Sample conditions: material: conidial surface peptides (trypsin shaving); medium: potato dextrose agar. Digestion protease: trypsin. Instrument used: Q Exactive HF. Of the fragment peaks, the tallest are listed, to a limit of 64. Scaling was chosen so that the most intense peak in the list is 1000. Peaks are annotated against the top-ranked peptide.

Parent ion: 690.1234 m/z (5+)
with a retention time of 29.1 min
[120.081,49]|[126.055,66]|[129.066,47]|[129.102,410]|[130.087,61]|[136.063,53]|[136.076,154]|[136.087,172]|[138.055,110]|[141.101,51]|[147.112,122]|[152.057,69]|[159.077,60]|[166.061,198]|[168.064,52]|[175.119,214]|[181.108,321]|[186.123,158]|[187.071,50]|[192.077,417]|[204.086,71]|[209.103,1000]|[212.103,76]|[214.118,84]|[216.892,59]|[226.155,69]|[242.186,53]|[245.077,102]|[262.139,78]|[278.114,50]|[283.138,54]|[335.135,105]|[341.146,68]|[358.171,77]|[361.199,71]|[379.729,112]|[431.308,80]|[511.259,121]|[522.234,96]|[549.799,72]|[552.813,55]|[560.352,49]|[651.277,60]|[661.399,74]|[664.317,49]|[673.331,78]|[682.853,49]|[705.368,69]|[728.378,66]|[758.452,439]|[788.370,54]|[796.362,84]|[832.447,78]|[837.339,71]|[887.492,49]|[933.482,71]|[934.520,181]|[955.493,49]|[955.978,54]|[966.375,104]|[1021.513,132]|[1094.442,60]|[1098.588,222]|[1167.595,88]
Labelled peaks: {"y(1)": 175.119, "y(3)": 431.308, "y(4)": 560.352, "y(5)": 661.399, "y(6)": 758.452, "y(6) 2+": 379.729, "y(7)": 887.492, "y(9)": 1098.588, "y(9) 2+": 549.799, "y(12) 2+": 728.378, "b(2)": 209.103, "b(5)": 522.234, "a(2)": 181.108, "int. PNE": 341.146, "int. KND": 358.171, "int. PSEAHE": 651.277}
Candidate: AHPSEAHEGEEQTSADAMIKNDPNEPTEKKR [90%]
Modifications: none; Calculated mass: 3445.5804 Da; Matched intensity: 39%; Backbone bonds with an ion: 10 of 30; Precursor neutral mass: 3445.581 Da